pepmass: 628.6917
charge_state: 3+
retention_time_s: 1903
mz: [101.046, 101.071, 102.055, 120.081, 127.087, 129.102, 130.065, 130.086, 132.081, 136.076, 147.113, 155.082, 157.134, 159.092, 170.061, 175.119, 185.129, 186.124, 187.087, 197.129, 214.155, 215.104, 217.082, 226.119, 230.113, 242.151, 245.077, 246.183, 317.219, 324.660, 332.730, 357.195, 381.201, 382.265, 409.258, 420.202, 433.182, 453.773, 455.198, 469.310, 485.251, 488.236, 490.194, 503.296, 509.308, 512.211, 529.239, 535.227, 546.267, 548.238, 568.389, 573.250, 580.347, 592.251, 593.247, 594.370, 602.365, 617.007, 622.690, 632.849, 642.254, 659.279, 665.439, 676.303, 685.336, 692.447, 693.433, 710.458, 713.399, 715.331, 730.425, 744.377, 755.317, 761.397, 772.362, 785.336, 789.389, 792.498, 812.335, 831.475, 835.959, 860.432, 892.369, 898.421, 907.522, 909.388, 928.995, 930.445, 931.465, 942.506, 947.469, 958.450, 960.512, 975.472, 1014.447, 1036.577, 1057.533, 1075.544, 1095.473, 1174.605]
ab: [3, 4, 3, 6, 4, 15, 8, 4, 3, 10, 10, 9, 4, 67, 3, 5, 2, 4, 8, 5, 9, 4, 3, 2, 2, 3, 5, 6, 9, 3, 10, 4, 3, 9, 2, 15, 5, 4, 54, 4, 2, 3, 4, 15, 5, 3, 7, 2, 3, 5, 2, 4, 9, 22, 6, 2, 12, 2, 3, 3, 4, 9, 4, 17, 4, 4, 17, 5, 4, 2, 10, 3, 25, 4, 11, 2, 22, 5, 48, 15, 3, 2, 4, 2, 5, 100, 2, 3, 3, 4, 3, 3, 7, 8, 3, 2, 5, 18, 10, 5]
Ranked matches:
1) QLGKVALVDETQVWAVK (0.99)
Precursor error: +0.9 ppm
Bonds covered: 11 of 16
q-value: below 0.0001
Observed mass: 1883.053 Da
Peak labels:
101.071: a1
102.055: immonium E
129.102: y1-H2O
130.086: y1-NH3
147.113: y1
159.092: immonium W
214.155: a2
242.151: b2
246.183: y2
317.219: y3
357.195: internal VWA
409.258: b4-H2O
453.773: b9-H2O^2+
485.251: internal QVWA
503.296: y4
509.308: b5-NH3
580.347: b6-NH3
602.365: y5
622.690: precursor-H2O^3+
632.849: b12-H2O^2+
692.447: b7-H2O
693.433: b7-NH3
710.458: b7
713.399: y6-NH3
730.425: y6
792.498: b8-NH3
831.475: y7
907.522: b9-NH3
942.506: y8-H2O
960.512: y8
1036.577: b10-NH3
1057.533: y9-H2O
1075.544: y9
1174.605: y10
Probably co-isolated: DKNGNFIWPGYGDNMR (3+, m/z 628.62): y1 175.119, y3 420.202, b5 529.239, y4 535.227, y5 592.251, b6 676.303, y6 755.317, b7 789.389, y7 812.335, y8 909.388, b8 975.472, y9 1095.473

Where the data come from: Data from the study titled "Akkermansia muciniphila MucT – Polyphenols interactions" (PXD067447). The sample derives from Akkermansia muciniphila ATCC BAA-835. Sample conditions: strain: MucT (ATCC BAA-835); material: cells; medium: basal medium; treatment: vehicle control; time: 21 h. Protease used: trypsin. Measured on Orbitrap Exploris 480 (HCD).